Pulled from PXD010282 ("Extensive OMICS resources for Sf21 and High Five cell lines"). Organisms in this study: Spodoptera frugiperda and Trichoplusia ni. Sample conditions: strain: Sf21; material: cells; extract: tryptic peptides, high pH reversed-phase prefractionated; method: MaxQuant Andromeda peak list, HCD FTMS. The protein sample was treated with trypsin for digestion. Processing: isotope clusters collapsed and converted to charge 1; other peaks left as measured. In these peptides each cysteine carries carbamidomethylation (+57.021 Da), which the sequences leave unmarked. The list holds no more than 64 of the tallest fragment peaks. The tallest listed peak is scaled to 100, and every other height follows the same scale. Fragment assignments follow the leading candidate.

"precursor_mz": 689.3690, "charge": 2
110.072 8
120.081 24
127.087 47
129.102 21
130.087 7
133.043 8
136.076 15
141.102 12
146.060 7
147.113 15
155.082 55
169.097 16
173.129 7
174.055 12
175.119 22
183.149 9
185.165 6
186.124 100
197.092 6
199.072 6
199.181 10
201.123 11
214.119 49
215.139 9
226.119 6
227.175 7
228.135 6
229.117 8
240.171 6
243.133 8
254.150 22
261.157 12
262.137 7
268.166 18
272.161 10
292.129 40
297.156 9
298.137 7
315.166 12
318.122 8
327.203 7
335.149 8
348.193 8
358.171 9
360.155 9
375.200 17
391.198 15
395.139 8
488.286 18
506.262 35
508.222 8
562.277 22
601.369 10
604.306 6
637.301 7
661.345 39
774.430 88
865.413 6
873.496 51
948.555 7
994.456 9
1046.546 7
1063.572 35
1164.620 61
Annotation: y(1) at 175.119; y(2) at 335.149; y(4) at 562.277; y(5) at 661.345; y(6) at 774.430; y(7) at 873.496; y(8) at 1063.572; y(9) at 1164.620; b(2) at 214.119; b(3) at 315.166; b(5) at 604.306; y(2)-NH3 at 318.122; y(8)-NH3 at 1046.546; b(2)-NH3 at 197.092; b(3)-H2O at 297.156; b(3)-NH3 at 298.137; a(2) at 186.124; internal VT-CO at 173.129; internal VT at 201.123; internal NL at 228.135; internal TW[Trp->Kynurenin] at 292.129; internal IVN at 327.203; internal VTW[Trp->Kynurenin] at 391.198; immonium C(cam) at 133.043
Top hit: NVTW[Trp->Kynurenin]VIVNLCR 90%
Modifications: oxidation to kynurenine on W4; Chemical formula: C60H100N18O17S; Calculated mass: 1376.7235 Da; Share of listed intensity explained: 54%; Bond coverage: 8 of 10; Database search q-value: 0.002; Order not shown by the fragments: N1-V2, N8-L9